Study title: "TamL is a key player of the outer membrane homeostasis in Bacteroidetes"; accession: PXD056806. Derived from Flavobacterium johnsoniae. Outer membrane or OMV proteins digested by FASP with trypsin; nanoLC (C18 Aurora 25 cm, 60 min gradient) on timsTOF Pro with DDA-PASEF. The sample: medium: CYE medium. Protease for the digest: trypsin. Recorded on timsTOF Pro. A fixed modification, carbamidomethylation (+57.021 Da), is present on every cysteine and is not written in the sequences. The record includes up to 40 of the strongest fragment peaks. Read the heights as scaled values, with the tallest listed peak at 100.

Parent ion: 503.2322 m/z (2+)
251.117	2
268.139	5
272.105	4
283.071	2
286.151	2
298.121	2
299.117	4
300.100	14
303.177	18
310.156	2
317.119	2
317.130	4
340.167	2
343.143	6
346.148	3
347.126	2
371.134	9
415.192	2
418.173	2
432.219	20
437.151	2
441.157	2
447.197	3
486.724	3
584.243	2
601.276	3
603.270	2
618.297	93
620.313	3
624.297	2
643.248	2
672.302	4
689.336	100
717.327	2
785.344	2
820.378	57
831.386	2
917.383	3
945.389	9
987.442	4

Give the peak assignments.
303.177 → y2 +QR
432.219 → y3 +E
618.297 → y4 +W
689.336 → y5 +A
820.378 → y6 +M
317.130 → b3 +ANM
286.151 → y2-NH3
415.192 → y3-NH3
601.276 → y4-NH3
672.302 → y5-NH3
917.383 → y7-NH3
299.117 → b3-H2O
300.100 → b3-NH3
371.134 → b4-NH3

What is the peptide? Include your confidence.
ANMAWEQR - firm